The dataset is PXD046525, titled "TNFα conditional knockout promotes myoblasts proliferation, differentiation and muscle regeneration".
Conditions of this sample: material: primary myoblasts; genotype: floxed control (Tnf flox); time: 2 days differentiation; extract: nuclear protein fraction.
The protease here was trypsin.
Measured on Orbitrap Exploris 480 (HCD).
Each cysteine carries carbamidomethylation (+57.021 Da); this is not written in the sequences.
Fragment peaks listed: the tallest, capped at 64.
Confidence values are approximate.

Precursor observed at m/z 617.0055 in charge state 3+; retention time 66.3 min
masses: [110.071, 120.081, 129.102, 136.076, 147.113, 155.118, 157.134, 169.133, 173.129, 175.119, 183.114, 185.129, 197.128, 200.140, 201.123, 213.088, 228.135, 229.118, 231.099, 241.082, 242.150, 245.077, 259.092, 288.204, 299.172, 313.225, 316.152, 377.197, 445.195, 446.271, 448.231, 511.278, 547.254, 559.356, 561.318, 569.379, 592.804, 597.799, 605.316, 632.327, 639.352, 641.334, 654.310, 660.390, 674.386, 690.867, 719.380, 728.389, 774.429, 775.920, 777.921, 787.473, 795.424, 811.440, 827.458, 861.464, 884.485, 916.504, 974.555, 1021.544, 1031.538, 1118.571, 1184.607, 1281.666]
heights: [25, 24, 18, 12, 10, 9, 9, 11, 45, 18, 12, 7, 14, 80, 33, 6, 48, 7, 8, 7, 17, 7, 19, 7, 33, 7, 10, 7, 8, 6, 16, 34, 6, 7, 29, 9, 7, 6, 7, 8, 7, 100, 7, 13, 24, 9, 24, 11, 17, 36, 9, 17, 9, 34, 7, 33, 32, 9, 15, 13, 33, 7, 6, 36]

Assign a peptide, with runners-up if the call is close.
NLALGVPYHGEEPLALR (prob. 0.99)

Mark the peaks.
175.119 [y1+], 288.204 [y2+], 569.379 [y5+], 827.458 [y7+], 884.485 [y8+], 1021.544 [y9+], 511.278 [y9++], 1184.607 [y10+], 592.804 [y10++], 1281.666 [y11+], 641.334 [y11++], 690.867 [y12++], 719.380 [y13++], 775.920 [y14++], 811.440 [y15++], 228.135 [b2+], 299.172 [b3+], 632.327 [y11-H2O++], 200.140 [a2+], 157.134 [internal LA-CO], 169.133 [internal VP-CO], 185.129 [internal LA], 197.128 [internal VP], 242.150 [internal ALG], 110.071 [imm(H)], 136.076 [imm(Y)]
Looks chimeric with: EELSNVLAAMR [z=2] - 259.092 [b2+], 377.197 [y3+], 448.231 [y4+], 561.318 [y5+], 660.390 [y6+], 774.429 [y7+], 861.464 [y8+]